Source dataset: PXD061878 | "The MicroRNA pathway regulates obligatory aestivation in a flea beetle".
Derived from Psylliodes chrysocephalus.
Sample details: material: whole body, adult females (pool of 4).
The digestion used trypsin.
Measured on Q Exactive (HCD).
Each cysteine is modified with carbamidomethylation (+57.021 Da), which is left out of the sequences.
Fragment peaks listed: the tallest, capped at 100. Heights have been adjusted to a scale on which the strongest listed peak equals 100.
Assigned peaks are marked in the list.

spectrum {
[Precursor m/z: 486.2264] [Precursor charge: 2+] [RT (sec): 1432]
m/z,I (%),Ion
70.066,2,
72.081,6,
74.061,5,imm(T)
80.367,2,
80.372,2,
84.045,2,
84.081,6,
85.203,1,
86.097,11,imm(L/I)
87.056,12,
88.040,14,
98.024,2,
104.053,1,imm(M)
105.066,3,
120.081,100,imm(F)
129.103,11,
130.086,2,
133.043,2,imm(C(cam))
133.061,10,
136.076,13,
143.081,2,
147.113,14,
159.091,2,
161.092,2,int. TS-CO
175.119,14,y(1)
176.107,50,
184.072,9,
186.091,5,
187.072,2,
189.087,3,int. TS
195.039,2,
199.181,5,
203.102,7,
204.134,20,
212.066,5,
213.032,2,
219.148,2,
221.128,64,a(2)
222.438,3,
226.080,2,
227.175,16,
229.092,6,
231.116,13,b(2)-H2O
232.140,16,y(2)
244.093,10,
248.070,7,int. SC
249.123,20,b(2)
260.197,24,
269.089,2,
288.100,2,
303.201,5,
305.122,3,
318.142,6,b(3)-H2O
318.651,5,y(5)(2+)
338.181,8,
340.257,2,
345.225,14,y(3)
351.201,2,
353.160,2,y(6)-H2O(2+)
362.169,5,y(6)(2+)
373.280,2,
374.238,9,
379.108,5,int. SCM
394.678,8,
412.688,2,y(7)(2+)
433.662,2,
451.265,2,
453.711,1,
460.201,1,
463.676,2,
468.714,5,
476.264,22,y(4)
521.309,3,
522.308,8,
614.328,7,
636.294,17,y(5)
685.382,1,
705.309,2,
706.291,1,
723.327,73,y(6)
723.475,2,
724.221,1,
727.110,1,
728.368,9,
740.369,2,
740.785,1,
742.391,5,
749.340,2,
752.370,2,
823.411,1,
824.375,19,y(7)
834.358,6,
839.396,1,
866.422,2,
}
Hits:
- FTSCMIGR - 99%
PTMs: only the fixed ones; Theoretical neutral mass: 970.4365 Da; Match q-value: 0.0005; Protein match: Phosphoenolpyruvate carboxykinase [GTP] (PSYICH_LOCUS2945, A0A9P0G9B7); Neutral mass: 970.438 Da